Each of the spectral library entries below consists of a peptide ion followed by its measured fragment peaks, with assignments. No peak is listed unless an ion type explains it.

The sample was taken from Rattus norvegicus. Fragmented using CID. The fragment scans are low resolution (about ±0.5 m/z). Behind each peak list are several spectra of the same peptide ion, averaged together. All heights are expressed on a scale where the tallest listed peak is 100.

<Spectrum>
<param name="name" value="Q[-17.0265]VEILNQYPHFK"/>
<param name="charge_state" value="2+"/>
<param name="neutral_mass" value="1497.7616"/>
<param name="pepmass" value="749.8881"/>
<masses>528.30 933.40 1046.50 691.40 971.40 453.10 934.40 808.40 566.20 1047.50 972.40 529.30 819.40 580.50 692.40 1352.60 340.20 1205.50 1029.50 645.00 524.00 809.40 1353.50 431.30 454.20 294.20 820.40 567.20 510.30 1030.50 1206.50 791.40 953.50 435.20 432.30 1159.50 467.20</masses>
<heights>100 81 52 51 49 46 35 29 26 23 21 21 20 19 18 17 13 13 12 11 10 9 9 9 8 8 7 7 7 6 6 5 4 4 3 3 3</heights>
<ion>"y4" "y7" "y8" "y5" "b8" "b4" "y7 13C" "b7" "b5" "y8 13C" "b8 13C" "y4 13C" "y6" "y9^2" "y5 13C" "b11" "b3" "b10" "y8-17" "y10^2" "y8^2" "b7 13C" "b11 13C" "y3" "b4 13C" "y2" "y6 13C" "b5 13C" "y4-18" "y8-17 13C" "b10 13C" "b7-17" "b8-18" "b4-18" "y3 13C" "y9" "y7^2"</ion>
</Spectrum>
ID confidence: 0.99

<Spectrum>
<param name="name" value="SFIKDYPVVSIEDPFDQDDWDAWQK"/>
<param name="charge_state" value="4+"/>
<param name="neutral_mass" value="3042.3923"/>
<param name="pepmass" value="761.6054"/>
<masses>898.10 833.50 998.20 616.50 525.40 950.40 689.80 647.30 1047.70 747.50 625.50 954.60 1049.50 1292.30 569.00 1106.20 461.30 951.50 532.30 475.70 776.10 1050.50 948.40 1063.40 648.40 949.40 476.40 275.20 1064.40 533.40</masses>
<heights>100 49 40 39 26 22 21 20 18 16 15 15 15 15 14 14 11 11 10 9 9 8 8 6 6 5 5 3 3 3</heights>
<ion>"y14^2" "y6 or y13^2" "y16^2" "b11-18^2" "b9^2" "b8" "b12^2" "y5" "y17^2" "b13^2" "b11^2" "y15^2" "b9" "b22^2" "b10^2" "b19^2" "y3" "b8 13C" "y4" "b8^2" "y12^2" "b9 13C" "y7" "y8" "y5 13C" "y7 13C" "b4" "y2" "y8 13C" "y4 13C"</ion>
</Spectrum>
ID confidence: 0.99

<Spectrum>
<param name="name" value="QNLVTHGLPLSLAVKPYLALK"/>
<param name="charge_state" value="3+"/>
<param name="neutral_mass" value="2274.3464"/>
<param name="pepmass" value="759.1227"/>
<masses>911.30 704.40 792.20 860.80 846.50 664.10 960.70 707.20 832.60 931.50 733.40 1002.50 1017.40 686.40 538.30 705.40 845.50 732.40 847.50 339.20 658.40</masses>
<heights>100 63 63 61 42 40 36 34 31 31 29 27 24 22 21 20 18 17 13 11 11</heights>
<ion>"y17^2" "y6" "y15^2" "y16^2" "b8-17" "b13-18^2" "y18^2 or b9" "y13^2" "y7" "y8" "b7-17" "y9" "y19^2" "y6-18" "b5-18" "y6 13C" "b8-18" "b7-18" "b8-17 13C" "b3-17" "y12^2"</ion>
</Spectrum>
ID confidence: 0.99

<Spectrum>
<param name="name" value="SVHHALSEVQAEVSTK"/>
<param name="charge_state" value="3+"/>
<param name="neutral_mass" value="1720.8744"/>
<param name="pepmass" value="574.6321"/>
<masses>480.70 544.70 634.30 762.40 563.10 431.30 645.10 694.30 861.40 763.40 768.30 738.00 335.20 960.40 635.30 714.30 434.30 961.60</masses>
<heights>100 76 58 57 54 42 40 38 24 23 20 17 15 14 13 10 9 9</heights>
<ion>"b9^2" "b10^2" "y6" "y7" "y5" "y8^2 or b8^2" "b12^2" "b13^2" "y8 or b8" "y7 13C" "y14^2" "b14^2" "y3" "b9" "y6 13C" "b7-18" "y4" "b9 13C"</ion>
</Spectrum>
ID confidence: 0.99

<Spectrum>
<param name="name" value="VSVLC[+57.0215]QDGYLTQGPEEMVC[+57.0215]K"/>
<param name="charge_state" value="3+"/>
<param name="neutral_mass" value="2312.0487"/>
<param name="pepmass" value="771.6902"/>
<masses>949.30 711.60 892.50 760.30 1003.90 618.70 1135.50 1022.30 589.90 475.40 950.40 649.30 893.50 446.80 954.40 1364.50 1077.40 537.30 646.50 1083.90 673.80 813.70 888.90 683.00 1023.40 307.20 539.40 958.00 1136.50 406.30 568.40 1178.50 756.50 559.20 1421.60 687.30 1236.40 1117.50</masses>
<heights>100 53 51 36 35 34 32 30 28 24 23 21 20 20 19 17 17 17 16 16 15 15 14 14 13 12 12 12 11 10 10 10 10 8 8 8 7 7</heights>
<ion>"y8" "b13^2" "y7" "b14^2" "b18^2" "b11^2" "b10" "b9" "y10^2" "y8^2" "y8 13C" "y5-17" "y7 13C" "y7^2" "b17^2" "b12" "y9" "y4" "y11^2" "b19^2" "b12-18^2" "y14^2" "b16^2" "b12^2" "b9 13C" "y2" "y9^2" "y16^2" "b10 13C" "y3" "b10^2" "y10" "y13^2" "b5" "b13" "b6" "b11" "b10-18"</ion>
</Spectrum>
ID confidence: 0.99